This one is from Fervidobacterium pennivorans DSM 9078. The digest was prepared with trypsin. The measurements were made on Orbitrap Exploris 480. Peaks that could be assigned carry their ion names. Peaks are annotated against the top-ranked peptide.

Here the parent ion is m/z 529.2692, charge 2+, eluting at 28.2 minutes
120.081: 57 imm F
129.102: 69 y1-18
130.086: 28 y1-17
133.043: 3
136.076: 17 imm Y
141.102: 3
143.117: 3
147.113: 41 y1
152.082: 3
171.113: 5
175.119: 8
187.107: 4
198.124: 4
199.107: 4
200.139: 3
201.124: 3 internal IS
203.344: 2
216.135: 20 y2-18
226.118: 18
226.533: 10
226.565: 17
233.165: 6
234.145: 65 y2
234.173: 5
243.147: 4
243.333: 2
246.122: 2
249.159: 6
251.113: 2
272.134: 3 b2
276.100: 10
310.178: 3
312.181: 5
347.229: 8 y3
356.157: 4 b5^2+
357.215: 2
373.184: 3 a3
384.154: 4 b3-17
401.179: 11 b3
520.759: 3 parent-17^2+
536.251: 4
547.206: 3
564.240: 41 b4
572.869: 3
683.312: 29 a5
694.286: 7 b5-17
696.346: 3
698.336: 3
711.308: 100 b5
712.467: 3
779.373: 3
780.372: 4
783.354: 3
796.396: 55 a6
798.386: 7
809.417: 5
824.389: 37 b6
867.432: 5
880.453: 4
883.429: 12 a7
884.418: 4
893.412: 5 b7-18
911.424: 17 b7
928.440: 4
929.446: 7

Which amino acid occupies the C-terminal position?
Lysine [K].

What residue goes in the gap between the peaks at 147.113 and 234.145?
Difference 87.032, in line with serine (S) (residue mass 87.032).

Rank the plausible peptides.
{"RDEYFISK": 0.99}

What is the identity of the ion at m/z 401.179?
The peak at m/z 401.179 comes from b3, that is, the first 3 residues (RDE), charge 1+.